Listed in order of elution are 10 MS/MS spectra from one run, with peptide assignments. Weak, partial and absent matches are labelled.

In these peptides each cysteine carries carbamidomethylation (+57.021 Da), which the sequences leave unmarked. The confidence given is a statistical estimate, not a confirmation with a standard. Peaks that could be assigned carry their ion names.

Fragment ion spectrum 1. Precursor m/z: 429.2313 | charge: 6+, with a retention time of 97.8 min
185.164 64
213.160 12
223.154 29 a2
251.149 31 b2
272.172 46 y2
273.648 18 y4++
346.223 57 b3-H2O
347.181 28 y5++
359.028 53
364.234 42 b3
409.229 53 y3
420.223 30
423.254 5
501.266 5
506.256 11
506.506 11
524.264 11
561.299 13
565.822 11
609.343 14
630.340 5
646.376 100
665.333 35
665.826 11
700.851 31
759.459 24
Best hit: HIIIATGSRPYRPADIDFHHPR as its M+1 isotope
Probability correct: 0.90
Chemical formula: C116H177N37O30
Calculated monoisotopic mass: 2568.3462 Da
Bond coverage: 6 of 21
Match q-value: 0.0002
From protein: Soluble pyridine nucleotide transhydrogenase (sthA, Q88KY8)
Position in protein: 140-161
Observed mass: 2569.344 Da (M+1 peak)

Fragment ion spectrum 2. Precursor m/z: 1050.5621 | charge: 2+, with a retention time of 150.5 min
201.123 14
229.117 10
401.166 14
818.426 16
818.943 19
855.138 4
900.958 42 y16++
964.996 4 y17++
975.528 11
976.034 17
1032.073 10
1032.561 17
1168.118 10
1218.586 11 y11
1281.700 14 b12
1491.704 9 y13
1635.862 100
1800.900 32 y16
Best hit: GLKPVLCIGETLEEREAGK as its M+1 isotope
Probability correct: 0.90
Chemical formula: C90H155N25O30S
Calculated monoisotopic mass: 2098.1092 Da
Bond coverage: 5 of 18
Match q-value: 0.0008
From protein: Triosephosphate isomerase (tpiA, Q88DV4)
Position in protein: 120-138
Observed mass: 2099.110 Da (M+1 peak)

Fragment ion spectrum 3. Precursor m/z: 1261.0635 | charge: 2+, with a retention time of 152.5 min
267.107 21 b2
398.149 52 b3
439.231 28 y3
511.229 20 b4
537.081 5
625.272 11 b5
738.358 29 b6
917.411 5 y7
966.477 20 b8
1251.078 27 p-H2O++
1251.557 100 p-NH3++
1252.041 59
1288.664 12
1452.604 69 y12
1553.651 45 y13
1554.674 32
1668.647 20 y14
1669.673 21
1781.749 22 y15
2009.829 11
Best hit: EHMINLLDTPGHEDFSEDTYR as its M+2 isotope
Probability correct: 0.99
Chemical formula: C108H159N29O39S
Calculated monoisotopic mass: 2518.1071 Da
Bond coverage: 10 of 20
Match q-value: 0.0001
From protein: Peptide chain release factor 3 (prfC, Q88PH8)
Position in protein: 79-99
Observed mass: 2520.112 Da (M+2 peak)

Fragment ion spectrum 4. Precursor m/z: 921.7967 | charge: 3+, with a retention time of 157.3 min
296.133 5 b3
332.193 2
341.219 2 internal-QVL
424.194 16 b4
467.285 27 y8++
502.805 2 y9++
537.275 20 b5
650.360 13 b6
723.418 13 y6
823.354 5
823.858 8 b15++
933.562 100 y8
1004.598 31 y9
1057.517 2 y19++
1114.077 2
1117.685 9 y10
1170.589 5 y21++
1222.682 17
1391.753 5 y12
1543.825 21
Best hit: ASHQIISN(+0.98)ASCTTNCLAPIAQVLHR
Probability correct: 0.50
Lower-ranked matches: ASHQIISNASCTTNCLAPIAQVLHR as its M+1 isotope (0.30)
Either deamidation, or the instrument picked a heavier isotope.
Observed mass: 2762.368 Da

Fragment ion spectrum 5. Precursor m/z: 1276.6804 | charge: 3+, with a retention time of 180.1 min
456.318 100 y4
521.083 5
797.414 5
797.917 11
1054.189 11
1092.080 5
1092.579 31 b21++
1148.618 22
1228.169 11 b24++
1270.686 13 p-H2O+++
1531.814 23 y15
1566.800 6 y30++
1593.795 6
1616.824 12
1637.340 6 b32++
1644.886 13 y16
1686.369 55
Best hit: GALKNIVHGIN(+0.98)HGDITADDKIISAASCTTNAIVPVLK
Probability correct: 0.25
Lower-ranked matches: GALKNIVHGINHGDITADDKIISAASCTTNAIVPVLK as its M+1 isotope (0.15); GALKNIVHGINHGEISADDKIISAASCTTNAIVPVLK as its M+1 isotope (0.05); GALKN(+0.98)IVHGINHGDITADDKIISAASCTTNAIVPVLK (0.05)
Observed mass: 3827.019 Da

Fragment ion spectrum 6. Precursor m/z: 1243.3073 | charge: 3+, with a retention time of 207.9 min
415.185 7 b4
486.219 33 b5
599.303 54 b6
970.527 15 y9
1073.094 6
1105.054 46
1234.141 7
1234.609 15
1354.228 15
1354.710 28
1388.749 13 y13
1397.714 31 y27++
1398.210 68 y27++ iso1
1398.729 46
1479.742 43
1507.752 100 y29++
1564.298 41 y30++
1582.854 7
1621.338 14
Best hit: ADVEALLGYSGALSDFTFSAGKHPALHPGQTAVIER as its M+2 isotope
Probability correct: 0.60
Observed mass: 3726.900 Da (M+2 peak)

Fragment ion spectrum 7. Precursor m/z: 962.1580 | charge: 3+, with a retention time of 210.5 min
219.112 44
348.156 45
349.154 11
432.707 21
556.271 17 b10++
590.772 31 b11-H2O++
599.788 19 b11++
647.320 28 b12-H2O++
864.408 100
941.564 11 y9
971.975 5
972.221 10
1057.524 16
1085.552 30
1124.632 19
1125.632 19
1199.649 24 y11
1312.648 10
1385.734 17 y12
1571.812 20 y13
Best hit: RPEQSAHAYASIWWEEGSPLVVLTR as its M+2 isotope
Probability correct: 0.90
Chemical formula: C131H196N36O38
Calculated monoisotopic mass: 2881.4511 Da
Bond coverage: 6 of 24
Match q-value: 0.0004
From protein: Ferrochelatase (hemH, Q88PV4)
Position in protein: 54-78
Observed mass: 2883.452 Da (M+2 peak)

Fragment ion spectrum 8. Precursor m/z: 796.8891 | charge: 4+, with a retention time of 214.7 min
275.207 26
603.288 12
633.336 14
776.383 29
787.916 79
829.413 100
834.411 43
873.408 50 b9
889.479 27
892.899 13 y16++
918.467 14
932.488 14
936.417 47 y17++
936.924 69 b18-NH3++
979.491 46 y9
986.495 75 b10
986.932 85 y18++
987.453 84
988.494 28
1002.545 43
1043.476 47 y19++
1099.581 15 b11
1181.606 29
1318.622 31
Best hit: KMEGLGAGEILLTSMDQDGMKN(+0.98)GFDLGVTR
Probability correct: 0.50
Observed mass: 3183.527 Da

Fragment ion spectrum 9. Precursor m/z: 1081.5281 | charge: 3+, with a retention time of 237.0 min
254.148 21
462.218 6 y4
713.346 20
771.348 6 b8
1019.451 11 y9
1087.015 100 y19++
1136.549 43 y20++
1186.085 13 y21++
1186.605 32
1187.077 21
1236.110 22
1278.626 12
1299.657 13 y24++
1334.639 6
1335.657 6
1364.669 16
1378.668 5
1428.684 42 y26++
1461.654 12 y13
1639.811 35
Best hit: AIAEEEGAVVVPVCNKIEAEIAELEDGEEK as its M+2 isotope
Probability correct: 0.60
Lower-ranked matches: AIAEEEGAVVVPVCNKIEAEIAELDEGEEK as its M+2 isotope (0.25)
Another sequence also explains some of the peaks.
Observed mass: 3241.562 Da (M+2 peak)

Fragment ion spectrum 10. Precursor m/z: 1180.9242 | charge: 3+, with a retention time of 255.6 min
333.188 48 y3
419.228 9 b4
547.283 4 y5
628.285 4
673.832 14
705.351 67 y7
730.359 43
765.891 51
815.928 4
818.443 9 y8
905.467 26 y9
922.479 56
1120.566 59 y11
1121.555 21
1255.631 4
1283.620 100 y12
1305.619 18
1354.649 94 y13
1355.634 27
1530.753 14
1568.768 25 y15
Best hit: FATVITDQVNQELAVAEAADVAYNTSLGTDVSAR as its M+1 isotope
Probability correct: 0.90
Chemical formula: C152H243N41O56
Calculated monoisotopic mass: 3538.7427 Da
Bond coverage: 10 of 33
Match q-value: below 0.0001
From protein: Methyl-accepting chemotaxis transducer/sensory box protein (PP_0779, Q88PR9)
Position in protein: 258-291
Observed mass: 3539.751 Da (M+1 peak)

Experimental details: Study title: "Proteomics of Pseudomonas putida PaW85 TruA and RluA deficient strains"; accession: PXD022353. The biological material was derived from Pseudomonas putida KT2440. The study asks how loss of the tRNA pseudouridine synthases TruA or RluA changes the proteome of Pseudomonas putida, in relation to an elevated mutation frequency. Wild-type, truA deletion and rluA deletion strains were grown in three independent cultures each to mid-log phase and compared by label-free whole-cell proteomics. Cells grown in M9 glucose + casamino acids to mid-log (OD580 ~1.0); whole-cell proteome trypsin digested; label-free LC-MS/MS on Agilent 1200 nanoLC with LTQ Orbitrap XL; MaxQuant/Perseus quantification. Sample details: strain: PaW85 (KT2440 isogenic); material: whole cells; genotype: rluA deletion; medium: M9 glucose + casamino acids; time: mid-log phase. Enzyme: trypsin. The instrument used was LTQ Orbitrap XL.